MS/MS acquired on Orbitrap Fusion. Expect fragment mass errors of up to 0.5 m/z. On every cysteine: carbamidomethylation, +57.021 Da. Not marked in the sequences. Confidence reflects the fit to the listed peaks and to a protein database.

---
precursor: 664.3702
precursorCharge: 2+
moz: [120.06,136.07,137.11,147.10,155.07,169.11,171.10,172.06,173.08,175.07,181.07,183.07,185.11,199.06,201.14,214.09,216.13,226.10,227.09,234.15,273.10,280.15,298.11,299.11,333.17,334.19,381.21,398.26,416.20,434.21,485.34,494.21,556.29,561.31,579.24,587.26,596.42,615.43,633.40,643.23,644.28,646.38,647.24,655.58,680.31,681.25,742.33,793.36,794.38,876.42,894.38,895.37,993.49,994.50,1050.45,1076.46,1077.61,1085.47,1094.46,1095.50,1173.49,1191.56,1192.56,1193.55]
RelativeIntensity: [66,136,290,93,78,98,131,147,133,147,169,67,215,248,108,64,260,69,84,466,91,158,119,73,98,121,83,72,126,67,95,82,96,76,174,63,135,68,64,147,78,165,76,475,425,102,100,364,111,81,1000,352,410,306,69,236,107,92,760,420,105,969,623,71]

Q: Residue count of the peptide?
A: It has 12 residues.

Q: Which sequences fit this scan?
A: K[Label:13C(6)15N(2)]PTVTLTYGSSR[Label:13C(6)15N(4)] (0.99)

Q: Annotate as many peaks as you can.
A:
y1	185.11
y5	579.24
y6	680.31
y7	793.36
y8	894.38
y9	993.49
y10	1094.46
y11	1191.56
y11(2+)	596.42
b2	234.15
b4	434.21
b9(2+)	485.34
y4-18	398.26
y5-18	561.31
y8-18	876.42
y11-18(2+)	587.26
b2-18	216.13
y4 or b4-18	416.20
prec-18(2+)	655.58
Y immonium	136.07
y6 M+1	681.25
y7 M+1	794.38
y8 M+1	895.37
y9 M+1	994.50
y10 M+1	1095.50
y11 M+1	1192.56